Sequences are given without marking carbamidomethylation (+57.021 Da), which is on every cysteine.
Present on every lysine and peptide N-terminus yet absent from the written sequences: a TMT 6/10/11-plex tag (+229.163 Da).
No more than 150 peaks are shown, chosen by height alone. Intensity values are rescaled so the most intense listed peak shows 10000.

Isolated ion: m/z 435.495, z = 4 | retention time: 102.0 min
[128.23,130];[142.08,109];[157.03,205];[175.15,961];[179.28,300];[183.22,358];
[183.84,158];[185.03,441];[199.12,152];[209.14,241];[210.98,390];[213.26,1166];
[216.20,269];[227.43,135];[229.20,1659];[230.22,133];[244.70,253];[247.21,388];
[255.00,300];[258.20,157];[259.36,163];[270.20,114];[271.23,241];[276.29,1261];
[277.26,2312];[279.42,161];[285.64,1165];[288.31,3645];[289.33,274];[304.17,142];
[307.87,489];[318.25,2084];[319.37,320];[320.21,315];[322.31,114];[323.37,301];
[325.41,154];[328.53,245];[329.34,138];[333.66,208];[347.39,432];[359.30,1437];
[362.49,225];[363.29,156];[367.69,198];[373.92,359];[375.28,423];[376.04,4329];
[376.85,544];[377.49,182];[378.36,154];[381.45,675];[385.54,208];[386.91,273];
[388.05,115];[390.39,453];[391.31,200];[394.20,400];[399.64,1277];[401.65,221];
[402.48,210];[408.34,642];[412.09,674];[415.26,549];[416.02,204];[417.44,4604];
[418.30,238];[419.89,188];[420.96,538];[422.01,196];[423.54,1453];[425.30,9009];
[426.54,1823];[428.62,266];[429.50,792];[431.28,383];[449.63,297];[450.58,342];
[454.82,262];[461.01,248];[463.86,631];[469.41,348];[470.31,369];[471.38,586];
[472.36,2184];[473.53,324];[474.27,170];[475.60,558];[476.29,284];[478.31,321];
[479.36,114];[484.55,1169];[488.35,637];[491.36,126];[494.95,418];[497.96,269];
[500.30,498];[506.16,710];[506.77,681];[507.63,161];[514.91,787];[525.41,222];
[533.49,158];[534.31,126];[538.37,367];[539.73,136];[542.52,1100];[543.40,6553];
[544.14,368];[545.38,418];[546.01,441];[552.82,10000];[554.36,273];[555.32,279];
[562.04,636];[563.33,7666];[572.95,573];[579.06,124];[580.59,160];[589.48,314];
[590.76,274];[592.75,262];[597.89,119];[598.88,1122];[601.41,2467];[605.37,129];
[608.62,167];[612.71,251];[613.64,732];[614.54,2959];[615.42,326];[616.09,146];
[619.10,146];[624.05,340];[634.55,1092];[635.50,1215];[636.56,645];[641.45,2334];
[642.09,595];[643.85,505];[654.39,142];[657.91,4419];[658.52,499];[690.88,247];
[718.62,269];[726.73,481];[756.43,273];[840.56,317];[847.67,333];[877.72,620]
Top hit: EIAAPELEPLHLR, carrying a sodium ion in place of a proton (+21.982 Da) at an undetermined site
Match probability: 0.90
Taxon: Mus musculus
Annotated peaks: 552.82 b8^2+ | 425.30 y3 | 563.33 y9^2+ | 543.40 b3 | 657.91 b10^2+ | 376.04 y9^3+ | 288.31 y2 | 614.54 b4 | 601.41 b9^2+ | 472.36 b2 | 318.25 y5^2+ | 423.54 y11^3+ or b6-NH3^2+ | 359.30 b1 | 399.64 y10^3+ | 635.50 y5 | 213.26 y3^2+ | 598.88 y10^2+ | 634.55 y11^2+ | 175.15 y1 | 636.56 y5 13C | 538.37 y4 | 615.42 b4 13C | 473.53 b2 13C

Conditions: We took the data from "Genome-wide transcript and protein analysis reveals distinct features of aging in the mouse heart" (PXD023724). Derived from Mus musculus. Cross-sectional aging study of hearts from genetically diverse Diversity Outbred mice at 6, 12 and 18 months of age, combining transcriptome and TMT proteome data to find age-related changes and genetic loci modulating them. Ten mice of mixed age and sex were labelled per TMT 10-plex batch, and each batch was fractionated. Recorded for this sample: strain: Diversity Outbred; material: heart; mixed in run: 10 mice of ages 6, 12 and 18 months, both sexes. Proteins were digested with trypsin. Acquisition: CID on Orbitrap Fusion. Fragment tolerance: 0.5 m/z.